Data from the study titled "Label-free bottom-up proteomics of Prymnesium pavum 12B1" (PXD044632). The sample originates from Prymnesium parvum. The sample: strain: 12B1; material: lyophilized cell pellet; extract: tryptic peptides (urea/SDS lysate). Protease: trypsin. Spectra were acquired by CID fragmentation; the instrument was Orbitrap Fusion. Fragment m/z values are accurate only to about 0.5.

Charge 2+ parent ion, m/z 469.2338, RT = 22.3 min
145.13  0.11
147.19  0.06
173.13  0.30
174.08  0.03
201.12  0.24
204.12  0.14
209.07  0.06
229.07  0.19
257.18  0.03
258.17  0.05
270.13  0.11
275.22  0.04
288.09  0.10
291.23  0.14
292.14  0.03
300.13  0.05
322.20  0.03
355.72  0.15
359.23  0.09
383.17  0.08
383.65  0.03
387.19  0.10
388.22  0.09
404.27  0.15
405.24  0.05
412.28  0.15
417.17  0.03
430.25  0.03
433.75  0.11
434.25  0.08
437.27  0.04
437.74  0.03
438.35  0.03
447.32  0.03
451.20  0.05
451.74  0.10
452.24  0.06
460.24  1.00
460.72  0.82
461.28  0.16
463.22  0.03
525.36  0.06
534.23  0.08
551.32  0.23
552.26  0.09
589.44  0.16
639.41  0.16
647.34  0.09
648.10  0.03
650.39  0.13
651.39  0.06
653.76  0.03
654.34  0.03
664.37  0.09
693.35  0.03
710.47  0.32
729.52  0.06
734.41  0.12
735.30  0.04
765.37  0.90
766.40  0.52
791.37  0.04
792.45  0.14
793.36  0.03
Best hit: ATDVM[+15.9949]LSGK
Conf.: high
Theoretical neutral mass: 936.4586 Da
Bonds covered: 8 of 8
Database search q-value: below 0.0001
Fragment ions:
145.13: a2
147.19: y1
173.13: b2
204.12: y2
270.13: b3-18
288.09: b3
291.23: y3
359.23: a4
383.17: y7^2
387.19: b4
404.27: y4
405.24: y4 iso1
433.75: y8^2
460.24: p-18^2
534.23: b5
551.32: y5
552.26: y5 iso1
647.34: b6
650.39: y6
651.39: y6 iso1
734.41: b7
735.30: b7 iso1
765.37: y7
766.40: y7 iso1
791.37: b8